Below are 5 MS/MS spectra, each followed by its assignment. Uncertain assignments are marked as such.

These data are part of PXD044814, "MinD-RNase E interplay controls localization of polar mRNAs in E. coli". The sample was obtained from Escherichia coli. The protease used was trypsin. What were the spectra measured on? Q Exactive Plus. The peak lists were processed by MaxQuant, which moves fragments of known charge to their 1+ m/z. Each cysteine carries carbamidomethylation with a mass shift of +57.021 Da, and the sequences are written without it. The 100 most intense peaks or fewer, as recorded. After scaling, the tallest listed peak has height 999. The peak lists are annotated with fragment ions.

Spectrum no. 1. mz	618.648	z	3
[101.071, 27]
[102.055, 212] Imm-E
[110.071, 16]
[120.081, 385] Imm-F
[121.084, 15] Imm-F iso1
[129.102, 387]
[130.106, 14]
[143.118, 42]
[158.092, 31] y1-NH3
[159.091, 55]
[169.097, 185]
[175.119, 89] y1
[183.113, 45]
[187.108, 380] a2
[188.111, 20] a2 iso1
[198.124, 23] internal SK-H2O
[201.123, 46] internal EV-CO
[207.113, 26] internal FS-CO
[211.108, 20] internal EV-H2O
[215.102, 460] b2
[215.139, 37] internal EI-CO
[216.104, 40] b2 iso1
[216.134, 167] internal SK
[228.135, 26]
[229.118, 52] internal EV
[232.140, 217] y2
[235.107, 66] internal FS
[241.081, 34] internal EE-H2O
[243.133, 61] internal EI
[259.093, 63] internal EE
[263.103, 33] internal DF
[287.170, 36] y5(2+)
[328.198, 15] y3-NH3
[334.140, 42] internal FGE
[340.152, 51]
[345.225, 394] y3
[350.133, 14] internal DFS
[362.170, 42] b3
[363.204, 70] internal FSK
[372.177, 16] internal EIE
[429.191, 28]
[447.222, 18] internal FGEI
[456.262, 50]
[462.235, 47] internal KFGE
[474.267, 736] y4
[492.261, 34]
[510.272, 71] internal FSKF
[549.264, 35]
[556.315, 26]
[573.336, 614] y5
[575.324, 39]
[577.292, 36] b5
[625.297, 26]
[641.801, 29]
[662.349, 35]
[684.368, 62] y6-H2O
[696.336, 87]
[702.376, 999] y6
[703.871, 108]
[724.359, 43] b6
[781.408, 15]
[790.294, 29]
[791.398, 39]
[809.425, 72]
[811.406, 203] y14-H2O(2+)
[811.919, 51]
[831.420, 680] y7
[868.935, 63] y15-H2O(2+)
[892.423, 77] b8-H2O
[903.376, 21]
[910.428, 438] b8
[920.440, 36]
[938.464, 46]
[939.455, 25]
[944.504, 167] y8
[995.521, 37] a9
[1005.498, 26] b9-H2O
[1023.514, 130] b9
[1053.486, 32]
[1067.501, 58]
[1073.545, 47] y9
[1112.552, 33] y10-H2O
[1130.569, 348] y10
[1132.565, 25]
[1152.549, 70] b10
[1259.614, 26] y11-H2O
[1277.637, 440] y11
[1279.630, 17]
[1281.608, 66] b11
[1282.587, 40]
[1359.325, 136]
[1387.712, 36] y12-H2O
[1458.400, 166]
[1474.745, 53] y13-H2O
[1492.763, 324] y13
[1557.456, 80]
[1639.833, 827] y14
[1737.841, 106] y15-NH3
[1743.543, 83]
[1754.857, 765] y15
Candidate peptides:
#1 VDFSKFGEIEEVELGR [0.99]
Modified residues: none
Chemical formula: C83H128N20O28
Theoretical neutral mass: 1852.9207 Da
Organism: Escherichia coli
Measured neutral mass: 1852.922 Da
Residues whose order the peaks leave open: S4-K5

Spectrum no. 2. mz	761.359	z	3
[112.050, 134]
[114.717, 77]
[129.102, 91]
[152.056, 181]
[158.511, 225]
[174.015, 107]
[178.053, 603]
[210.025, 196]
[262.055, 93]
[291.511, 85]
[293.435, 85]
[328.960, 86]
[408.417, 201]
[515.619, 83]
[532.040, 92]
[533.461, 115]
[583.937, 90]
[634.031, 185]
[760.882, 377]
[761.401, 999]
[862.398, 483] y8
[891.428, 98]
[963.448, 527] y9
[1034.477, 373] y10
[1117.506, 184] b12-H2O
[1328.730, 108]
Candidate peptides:
#1 NGANAIYSGASEIATGNNDLSSR [0.60]
#2 anything else [0.40]
Measured neutral mass: 2281.055 Da

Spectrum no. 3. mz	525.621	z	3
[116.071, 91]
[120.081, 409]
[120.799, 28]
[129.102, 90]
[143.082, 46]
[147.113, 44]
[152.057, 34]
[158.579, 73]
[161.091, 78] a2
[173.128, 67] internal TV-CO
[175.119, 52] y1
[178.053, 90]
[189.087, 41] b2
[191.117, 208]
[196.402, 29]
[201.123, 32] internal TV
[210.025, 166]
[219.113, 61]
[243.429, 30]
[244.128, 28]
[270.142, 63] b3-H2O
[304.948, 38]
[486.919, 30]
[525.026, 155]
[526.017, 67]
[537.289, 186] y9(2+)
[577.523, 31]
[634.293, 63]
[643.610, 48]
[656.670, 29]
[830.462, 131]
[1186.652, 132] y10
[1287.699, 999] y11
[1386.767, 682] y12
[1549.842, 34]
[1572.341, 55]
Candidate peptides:
#1 STVTITDLARENVR [0.90]
Modified residues: none
Chemical formula: C65H115N21O24
Theoretical neutral mass: 1573.8424 Da
Organism: Escherichia coli
Measured neutral mass: 1573.841 Da
Residues whose order the peaks leave open: S1-T2, T6-V13

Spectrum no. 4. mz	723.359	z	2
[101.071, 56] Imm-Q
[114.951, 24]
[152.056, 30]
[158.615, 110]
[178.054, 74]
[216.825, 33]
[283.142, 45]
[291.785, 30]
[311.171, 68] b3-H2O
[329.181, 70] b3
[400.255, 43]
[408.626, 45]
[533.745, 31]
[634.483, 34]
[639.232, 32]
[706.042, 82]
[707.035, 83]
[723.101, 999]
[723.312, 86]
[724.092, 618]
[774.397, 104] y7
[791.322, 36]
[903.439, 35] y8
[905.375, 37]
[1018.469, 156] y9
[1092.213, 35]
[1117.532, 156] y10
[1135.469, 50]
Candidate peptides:
#1 LSQVDESDLTNPK [0.90]
Modified residues: none
Chemical formula: C60H100N16O25
Theoretical neutral mass: 1444.7046 Da
Organism: Escherichia coli
Measured neutral mass: 1444.703 Da
Residues whose order the peaks leave open: L1-Q3, S7-K13

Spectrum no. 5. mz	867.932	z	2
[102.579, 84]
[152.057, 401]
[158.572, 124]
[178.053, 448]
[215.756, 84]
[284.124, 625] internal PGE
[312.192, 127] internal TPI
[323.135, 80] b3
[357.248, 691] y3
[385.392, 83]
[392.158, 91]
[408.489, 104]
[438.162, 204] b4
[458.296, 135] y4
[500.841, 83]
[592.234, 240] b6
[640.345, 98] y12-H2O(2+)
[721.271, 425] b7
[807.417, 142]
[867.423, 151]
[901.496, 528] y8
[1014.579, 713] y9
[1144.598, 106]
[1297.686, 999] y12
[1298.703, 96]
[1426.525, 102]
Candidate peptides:
#1 [Gln->pyro-Glu]-QPNDPGEITNEVTPIK [0.90]
Modified residues: cyclisation to pyroglutamate on the N-terminus
Chemical formula: C75H119N19O28
Theoretical neutral mass: 1733.8472 Da
Organism: Escherichia coli
Measured neutral mass: 1733.849 Da
Residues whose order the peaks leave open: Q1-N3, P5-G6, T9-V12, P14-K16